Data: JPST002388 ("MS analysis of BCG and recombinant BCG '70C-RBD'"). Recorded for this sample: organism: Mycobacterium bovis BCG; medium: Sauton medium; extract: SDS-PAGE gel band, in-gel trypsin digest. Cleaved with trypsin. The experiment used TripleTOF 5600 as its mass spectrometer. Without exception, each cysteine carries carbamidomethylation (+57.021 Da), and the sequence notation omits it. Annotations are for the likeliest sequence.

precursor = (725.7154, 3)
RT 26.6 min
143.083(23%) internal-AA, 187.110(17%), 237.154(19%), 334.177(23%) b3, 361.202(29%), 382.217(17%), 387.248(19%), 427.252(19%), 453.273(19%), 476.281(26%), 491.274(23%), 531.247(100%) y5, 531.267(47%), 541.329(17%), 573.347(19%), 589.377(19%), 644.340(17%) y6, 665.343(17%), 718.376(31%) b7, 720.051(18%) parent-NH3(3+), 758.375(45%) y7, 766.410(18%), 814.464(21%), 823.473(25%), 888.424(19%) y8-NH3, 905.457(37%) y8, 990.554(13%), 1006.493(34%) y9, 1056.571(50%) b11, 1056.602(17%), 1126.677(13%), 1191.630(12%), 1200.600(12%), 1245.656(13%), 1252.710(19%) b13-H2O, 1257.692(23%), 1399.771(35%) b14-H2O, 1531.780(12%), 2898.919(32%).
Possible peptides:
1. LGYGLVDPVAALTFNIPSGDR	very likely, 90%
Modified residues: none | Elemental formula: C99H155N25O30 | Error: -5.9 ppm | Share of listed intensity explained: 46% | Cleavages seen: 8 of 20 | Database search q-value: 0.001 | Precursor neutral mass: 2174.124 Da | Order not shown by the fragments: L1-Y3, G4-D7, P8-A11, P17-R21